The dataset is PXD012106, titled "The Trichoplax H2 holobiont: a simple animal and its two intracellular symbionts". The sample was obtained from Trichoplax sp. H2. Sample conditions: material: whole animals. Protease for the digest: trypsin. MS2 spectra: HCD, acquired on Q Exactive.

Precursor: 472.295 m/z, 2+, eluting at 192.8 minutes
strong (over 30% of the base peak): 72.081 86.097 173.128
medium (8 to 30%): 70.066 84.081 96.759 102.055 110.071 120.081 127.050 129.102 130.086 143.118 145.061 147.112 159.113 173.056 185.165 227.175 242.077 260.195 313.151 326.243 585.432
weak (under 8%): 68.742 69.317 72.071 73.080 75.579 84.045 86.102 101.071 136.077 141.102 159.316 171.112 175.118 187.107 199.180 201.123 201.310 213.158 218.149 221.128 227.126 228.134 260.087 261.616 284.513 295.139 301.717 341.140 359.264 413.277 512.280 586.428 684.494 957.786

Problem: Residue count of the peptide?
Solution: Residues: 9.

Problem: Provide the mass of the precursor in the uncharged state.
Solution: Computed: 942.575 Da. Method: (m/z − 1.00728) × 2.

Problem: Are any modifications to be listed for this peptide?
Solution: No, nothing to report.

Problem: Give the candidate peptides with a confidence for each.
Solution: GDSVILVLK - 99%

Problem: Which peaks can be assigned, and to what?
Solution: 72.081: Imm-V; 84.081: Imm-K-NH3; 86.097: Imm-L/I; 129.102: y1-H2O; 130.086: y1-NH3; 145.061: a2; 147.112: y1; 159.113: int SV-CO; 173.056: b2; 185.165: int VI-CO; 187.107: int SV; 199.180: int IL-CO; 213.158: int VI; 227.175: int IL; 242.077: b3-H2O; 260.087: b3; 260.195: y2; 326.243: int VIL; 359.264: y3; 413.277: int SVIL; 585.432: y5; 684.494: y6

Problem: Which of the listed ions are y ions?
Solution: y1, y2, y3, y5 and y6.

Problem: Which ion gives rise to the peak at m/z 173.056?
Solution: m/z 173.056 is due to b2, that is, the first 2 residues (GD), charge 1+.